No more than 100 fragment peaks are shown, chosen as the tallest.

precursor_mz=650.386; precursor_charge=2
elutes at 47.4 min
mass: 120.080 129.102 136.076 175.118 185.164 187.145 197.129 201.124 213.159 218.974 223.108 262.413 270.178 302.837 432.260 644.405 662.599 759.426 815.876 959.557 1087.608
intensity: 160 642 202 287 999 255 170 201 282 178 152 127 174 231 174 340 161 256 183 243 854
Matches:
1. IVGASLDVIKER	firm, 99%
Calculated mass: 1298.7558 Da; Matched intensity: 61%; Backbone bonds with an ion: 7 of 11; Observed mass: 1298.757 Da; Order not fixed by the main ion series: I1-V2, S5-L6, V8-I9, K10-E11
Fragment matches: 175.118 [y1], 185.164 [a2], 201.124 [int. SL], 213.159 [b2], 270.178 [b3], 432.260 [y3], 644.405 [y5], 759.426 [y6], 959.557 [y8], 1087.608 [y10]

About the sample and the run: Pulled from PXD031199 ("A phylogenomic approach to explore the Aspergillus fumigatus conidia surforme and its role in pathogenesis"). The peptides come from proteins digested with trypsin. Acquisition was done on Q Exactive HF.